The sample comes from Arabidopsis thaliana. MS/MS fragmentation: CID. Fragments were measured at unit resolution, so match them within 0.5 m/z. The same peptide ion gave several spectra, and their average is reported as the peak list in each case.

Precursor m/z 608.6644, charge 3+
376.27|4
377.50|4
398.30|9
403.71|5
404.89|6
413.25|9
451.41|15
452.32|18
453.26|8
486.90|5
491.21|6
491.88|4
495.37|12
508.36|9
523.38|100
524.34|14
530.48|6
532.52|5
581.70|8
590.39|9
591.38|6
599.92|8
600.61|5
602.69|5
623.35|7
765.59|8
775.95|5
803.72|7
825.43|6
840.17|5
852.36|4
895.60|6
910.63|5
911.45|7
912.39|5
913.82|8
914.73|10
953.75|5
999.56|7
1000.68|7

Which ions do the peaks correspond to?
451.41 is y1, 508.36 is y2, 623.35 is y3, 825.43 is y4, 413.25 is y4++, 486.90 is y5++, 530.48 is y6++, 452.32 is b1, 523.38 is b2, 765.59 is b4, 999.56 is b6, 495.37 is a2, 524.34 is b2 isotope

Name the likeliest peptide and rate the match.
[iTRAQ8plex]-FALESFW[Oxidation]DGK[iTRAQ8plex]
Assignment confidence: 99%

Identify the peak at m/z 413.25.
Identity of m/z 413.25: y4++ - the last 4 residues (WDGK), charge 2+.